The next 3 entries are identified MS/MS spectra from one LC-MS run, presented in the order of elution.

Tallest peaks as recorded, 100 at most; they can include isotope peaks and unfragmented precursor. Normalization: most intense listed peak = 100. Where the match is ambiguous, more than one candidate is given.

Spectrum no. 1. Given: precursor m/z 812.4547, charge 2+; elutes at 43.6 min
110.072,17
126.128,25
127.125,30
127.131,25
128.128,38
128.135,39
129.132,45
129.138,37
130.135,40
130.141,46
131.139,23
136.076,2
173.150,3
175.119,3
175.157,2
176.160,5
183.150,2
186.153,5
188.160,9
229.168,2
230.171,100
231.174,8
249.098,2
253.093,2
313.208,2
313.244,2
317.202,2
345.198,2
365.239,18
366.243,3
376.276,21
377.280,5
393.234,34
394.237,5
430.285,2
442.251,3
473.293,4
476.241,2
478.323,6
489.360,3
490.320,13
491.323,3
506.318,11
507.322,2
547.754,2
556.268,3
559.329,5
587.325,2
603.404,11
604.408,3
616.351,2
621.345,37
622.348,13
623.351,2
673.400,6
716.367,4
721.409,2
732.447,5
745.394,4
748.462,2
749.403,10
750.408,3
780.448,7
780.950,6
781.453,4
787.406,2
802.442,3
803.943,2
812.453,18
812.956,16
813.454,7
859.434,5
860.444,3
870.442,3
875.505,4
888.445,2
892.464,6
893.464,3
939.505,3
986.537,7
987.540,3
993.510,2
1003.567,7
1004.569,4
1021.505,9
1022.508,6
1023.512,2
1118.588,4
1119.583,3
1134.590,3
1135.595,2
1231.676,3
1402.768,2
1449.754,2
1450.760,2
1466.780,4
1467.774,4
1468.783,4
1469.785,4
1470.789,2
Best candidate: (tmt)-YIDQE(me)ELNK(tmt)
Assignment confidence: strong
Ions assigned: 376.276 [y1], 490.320 [y2], 603.404 [y3], 732.447 [y4], 875.505 [y5], 1003.567 [y6], 1118.588 [y7], 1231.676 [y8], 393.234 [b1], 506.318 [b2], 621.345 [b3], 749.403 [b4], 892.464 [b5], 1021.505 [b6], 1134.590 [b7], 473.293 [y2-NH3], 986.537 [y6-NH3], 365.239 [a1], 478.323 [a2], 721.409 [a4], 993.510 [a6], 803.943 [parent-NH3^2], 812.453 [parent^2], 136.076 [imm(Y)], 230.171 [cleaved tag], 126.128 [tag reporter], 127.125 [tag reporter], 127.131 [tag reporter], 128.128 [tag reporter], 128.135 [tag reporter], 129.132 [tag reporter], 129.138 [tag reporter], 130.135 [tag reporter], 130.141 [tag reporter], 131.139 [tag reporter], 231.174 [cleaved tag iso1], 366.243 [a1 iso1], 377.280 [y1 iso1], 394.237 [b1 iso1], 491.323 [y2 iso1], 507.322 [b2 iso1], 604.408 [y3 iso1], 622.348 [b3 iso1], 623.351 [b3 iso2], 750.408 [b4 iso1], 812.956 [parent^2 iso1], 813.454 [parent^2 iso2], 893.464 [b5 iso1], 987.540 [y6-NH3 iso1], 1004.569 [y6 iso1], 1022.508 [b6 iso1], 1023.512 [b6 iso2], 1119.583 [y7 iso1], 1135.595 [b7 iso1]

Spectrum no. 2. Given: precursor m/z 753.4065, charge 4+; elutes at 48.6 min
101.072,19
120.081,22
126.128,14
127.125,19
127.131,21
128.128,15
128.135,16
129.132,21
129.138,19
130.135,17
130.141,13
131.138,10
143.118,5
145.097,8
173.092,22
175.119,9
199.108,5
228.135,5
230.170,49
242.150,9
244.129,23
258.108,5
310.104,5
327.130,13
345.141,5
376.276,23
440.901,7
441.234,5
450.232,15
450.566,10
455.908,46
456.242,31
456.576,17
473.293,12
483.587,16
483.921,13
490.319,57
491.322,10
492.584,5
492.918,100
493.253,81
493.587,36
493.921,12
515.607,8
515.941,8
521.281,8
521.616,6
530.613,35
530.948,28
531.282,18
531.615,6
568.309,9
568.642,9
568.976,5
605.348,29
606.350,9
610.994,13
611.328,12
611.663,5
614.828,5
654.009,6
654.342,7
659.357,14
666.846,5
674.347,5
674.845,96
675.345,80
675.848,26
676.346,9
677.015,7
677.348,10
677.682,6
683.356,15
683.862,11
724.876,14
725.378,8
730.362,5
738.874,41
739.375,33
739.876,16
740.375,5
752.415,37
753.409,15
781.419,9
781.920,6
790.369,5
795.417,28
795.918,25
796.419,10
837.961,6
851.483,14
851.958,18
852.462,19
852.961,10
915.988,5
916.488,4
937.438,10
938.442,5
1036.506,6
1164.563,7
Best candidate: (tmt)-SNIDRLEGD(-h2o)HQLLQESLVFDNK(tmt)
Assignment confidence: strong
Ions assigned: 376.276 [y1], 490.319 [y2], 605.348 [y3], 851.483 [y5], 659.357 [b4], 674.845 [b10^2], 450.232 [b10^3], 738.874 [b11^2], 492.918 [b11^3], 795.417 [b12^2], 530.613 [b12^3], 851.958 [b13^2], 568.309 [b13^3], 915.988 [b14^2], 610.994 [b14^3], 654.009 [b15^3], 473.293 [y2-NH3], 730.362 [b11-NH3^2], 753.409 [parent^4], 228.135 [int NI], 242.150 [int QL], 258.108 [int QE], 327.130 [int QES-H2O], 345.141 [int QES], 101.072 [imm(Q)], 120.081 [imm(F)], 230.170 [cleaved tag], 126.128 [tag reporter], 127.125 [tag reporter], 127.131 [tag reporter], 128.128 [tag reporter], 128.135 [tag reporter], 129.132 [tag reporter], 129.138 [tag reporter], 130.135 [tag reporter], 130.141 [tag reporter], 131.138 [tag reporter], 450.566 [b10^3 iso1], 491.322 [y2 iso1], 493.253 [b11^3 iso1], 493.587 [b11^3 iso2], 493.921 [b11^3 iso3], 530.948 [b12^3 iso1], 531.282 [b12^3 iso2], 531.615 [b12^3 iso3], 568.642 [b13^3 iso1], 568.976 [b13^3 iso2], 606.350 [y3 iso1], 611.328 [b14^3 iso1], 611.663 [b14^3 iso2], 654.342 [b15^3 iso1], 675.345 [b10^2 iso1], 675.848 [b10^2 iso2], 676.346 [b10^2 iso3], 739.375 [b11^2 iso1], 739.876 [b11^2 iso2], 740.375 [b11^2 iso3], 795.918 [b12^2 iso1], 796.419 [b12^2 iso2], 852.462 [b13^2 iso1], 852.961 [b13^2 iso2], 916.488 [b14^2 iso1]

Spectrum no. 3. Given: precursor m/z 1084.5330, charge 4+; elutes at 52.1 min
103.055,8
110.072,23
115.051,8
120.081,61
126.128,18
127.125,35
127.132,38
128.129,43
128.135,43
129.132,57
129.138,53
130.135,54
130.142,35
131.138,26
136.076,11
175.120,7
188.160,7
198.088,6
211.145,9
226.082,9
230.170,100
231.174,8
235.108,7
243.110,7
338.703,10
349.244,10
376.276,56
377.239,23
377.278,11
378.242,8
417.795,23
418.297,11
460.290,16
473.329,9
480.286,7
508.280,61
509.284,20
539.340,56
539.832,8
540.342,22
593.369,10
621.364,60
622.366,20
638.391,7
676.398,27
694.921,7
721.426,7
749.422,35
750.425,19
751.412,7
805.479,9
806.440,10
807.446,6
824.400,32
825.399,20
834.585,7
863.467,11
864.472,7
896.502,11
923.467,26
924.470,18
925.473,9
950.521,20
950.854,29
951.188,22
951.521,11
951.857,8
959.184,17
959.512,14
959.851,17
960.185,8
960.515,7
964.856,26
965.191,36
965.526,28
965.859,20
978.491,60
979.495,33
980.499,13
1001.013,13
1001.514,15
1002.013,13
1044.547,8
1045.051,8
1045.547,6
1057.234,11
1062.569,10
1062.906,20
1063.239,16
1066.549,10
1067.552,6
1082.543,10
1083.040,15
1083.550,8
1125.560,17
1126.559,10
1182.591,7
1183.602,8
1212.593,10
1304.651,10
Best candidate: (tmt)-FMIQGGDFSNQNGTGGESIYGEK(tmt)FEDENFHYK(tmt) picked at isotope +2
Assignment confidence: strong
Also possible: (tmt)-FMIQGGDFSNQN(deam)GTGGESIYGEK(tmt)FEDENFHYK(tmt) picked at isotope +1 (very weak)
A deamidated peptide is hard to tell from a heavier isotope of the unmodified one.
Ions assigned (top candidate): 376.276 [y1], 539.340 [y2], 676.398 [y3], 338.703 [y3^2], 1066.549 [y6], 1001.013 [y12^2], 1082.543 [y13^2], 1182.591 [y15^2], 377.239 [b1], 508.280 [b2], 621.364 [b3], 749.422 [b4], 806.440 [b5], 863.467 [b6], 978.491 [b7], 1125.560 [b8], 1212.593 [b9], 349.244 [a1], 480.286 [a2], 593.369 [a3], 721.426 [a4], 115.051 [int GG], 235.108 [int FS], 243.110 [int NQ], 110.072 [imm(H)], 120.081 [imm(F)], 136.076 [imm(Y)], 230.170 [cleaved tag], 126.128 [tag reporter], 127.125 [tag reporter], 127.132 [tag reporter], 128.129 [tag reporter], 128.135 [tag reporter], 129.132 [tag reporter], 129.138 [tag reporter], 130.135 [tag reporter], 130.142 [tag reporter], 131.138 [tag reporter], 231.174 [cleaved tag iso1], 377.278 [y1 iso1], 378.242 [b1 iso1], 509.284 [b2 iso1], 540.342 [y2 iso1], 622.366 [b3 iso1], 750.425 [b4 iso1], 807.446 [b5 iso1], 864.472 [b6 iso1], 979.495 [b7 iso1], 980.499 [b7 iso2], 1001.514 [y12^2 iso1], 1002.013 [y12^2 iso2], 1067.552 [y6 iso1], 1083.040 [y13^2 iso1], 1083.550 [y13^2 iso2], 1126.559 [b8 iso1]

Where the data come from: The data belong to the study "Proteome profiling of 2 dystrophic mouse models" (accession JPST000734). This sample is of Mus musculus origin. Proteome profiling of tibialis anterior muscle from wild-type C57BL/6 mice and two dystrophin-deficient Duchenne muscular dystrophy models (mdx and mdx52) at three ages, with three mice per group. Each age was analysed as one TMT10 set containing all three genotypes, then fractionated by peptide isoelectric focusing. Sample conditions: strain: C57BL/6 background; material: tibialis anterior muscle; health: mixed: healthy and Duchenne muscular dystrophy models; time: 16 weeks of age; multiplexed genotypes: wild type, mdx, mdx52 (3 mice each); fraction: IEF fraction 41. The sample was digested using trypsin. Acquisition details: instrument Q Exactive, fragmentation HCD.